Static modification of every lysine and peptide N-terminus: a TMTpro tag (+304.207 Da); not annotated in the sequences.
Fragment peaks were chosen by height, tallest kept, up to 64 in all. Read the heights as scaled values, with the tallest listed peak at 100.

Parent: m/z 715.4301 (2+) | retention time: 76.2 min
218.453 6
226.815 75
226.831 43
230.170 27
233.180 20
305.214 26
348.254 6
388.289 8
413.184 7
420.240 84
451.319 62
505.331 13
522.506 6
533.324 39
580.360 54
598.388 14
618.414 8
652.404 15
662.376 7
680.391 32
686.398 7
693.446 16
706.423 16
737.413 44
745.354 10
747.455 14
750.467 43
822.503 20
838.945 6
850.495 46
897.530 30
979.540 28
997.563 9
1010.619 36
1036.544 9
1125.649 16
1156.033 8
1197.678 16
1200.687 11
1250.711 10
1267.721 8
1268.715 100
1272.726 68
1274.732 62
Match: DLFGIEK - high, 99%
Molecular formula: C54[13C]14H110N10[15N]4O18
Calculated monoisotopic mass: 1428.8474 Da
Precursor mass error: -1.2 ppm
Share of listed intensity explained: 50%
Backbone bonds with an ion: 6 of 6
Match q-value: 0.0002
Protein: Cyclic nucleotide-binding domain-containing protein (Bd3374, Q6MI06)
Location: 287-293
Residues the ladder does not order: none
Matched peaks: 305.214 -> cleaved tag | 420.240 -> b_1 | 451.319 -> y_1 | 505.331 -> a_2 | 533.324 -> b_2 | 580.360 -> y_2 | 662.376 -> b_3-H2O | 680.391 -> b_3 | 693.446 -> y_3 | 706.423 -> precursor-H2O 2+ | 737.413 -> b_4 | 750.467 -> y_4 | 822.503 -> a_5 | 850.495 -> b_5 | 897.530 -> y_5 | 979.540 -> b_6 | 1010.619 -> y_6

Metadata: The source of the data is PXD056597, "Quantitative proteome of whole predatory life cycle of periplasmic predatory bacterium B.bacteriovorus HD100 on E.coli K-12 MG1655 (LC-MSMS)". The biological material was derived from Bdellovibrio bacteriovorus HD100. Conditions of this sample: strain: HD100 and K-12 MG1655; material: cell pellet; genotype: wild type; medium: Ca/HEPES buffer. The sample was digested using trypsin. What were the spectra measured on? Orbitrap Fusion Lumos.